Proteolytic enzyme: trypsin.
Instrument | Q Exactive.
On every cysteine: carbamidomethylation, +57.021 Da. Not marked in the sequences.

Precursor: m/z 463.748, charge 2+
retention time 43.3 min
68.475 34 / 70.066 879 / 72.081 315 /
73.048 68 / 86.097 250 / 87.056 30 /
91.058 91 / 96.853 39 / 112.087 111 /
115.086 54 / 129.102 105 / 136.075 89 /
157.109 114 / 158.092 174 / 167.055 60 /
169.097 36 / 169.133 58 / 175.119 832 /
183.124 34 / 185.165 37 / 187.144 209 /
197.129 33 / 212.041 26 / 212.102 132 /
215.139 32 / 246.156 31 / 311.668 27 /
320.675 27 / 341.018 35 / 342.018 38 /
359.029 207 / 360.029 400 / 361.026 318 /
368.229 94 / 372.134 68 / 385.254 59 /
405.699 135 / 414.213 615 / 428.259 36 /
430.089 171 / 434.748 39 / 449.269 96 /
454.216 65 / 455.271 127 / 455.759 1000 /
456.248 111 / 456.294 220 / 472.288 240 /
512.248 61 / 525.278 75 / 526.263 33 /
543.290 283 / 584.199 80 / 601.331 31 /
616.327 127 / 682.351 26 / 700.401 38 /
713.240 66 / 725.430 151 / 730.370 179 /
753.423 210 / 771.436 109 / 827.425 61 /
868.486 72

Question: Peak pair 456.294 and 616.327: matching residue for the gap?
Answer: For a gap of 160.033, the match is cysteine (C) with carbamidomethylation, with residue mass 160.031.

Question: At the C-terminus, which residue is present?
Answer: Arginine, R.

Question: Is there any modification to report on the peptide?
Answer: Negative.

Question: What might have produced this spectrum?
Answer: {"VPNCPIAR": "99%"}

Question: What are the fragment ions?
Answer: P immonium 70.066; V immonium 72.081; L/I immonium 86.097; N immonium 87.056; R-NH3 immonium 112.087; y(1)-H2O 157.109; y(1)-NH3 158.092; a(2) 169.133; y(1) 175.119; b(2) 197.129; int(PN) 212.102; y(2) 246.156; int(PNC) 372.134; y(7)-NH3++ 405.699; y(7)++ 414.213; y(4) 456.294; y(5) 616.327; y(6) 730.370; y(7) 827.425
Probably co-isolated: RAVESPLR, 2+, precursor 464.27. Ions: y(3) 385.254; y(4) 472.288; b(5) 543.290; y(5) 601.331; y(6) 700.401; b(7) 753.423; y(7) 771.436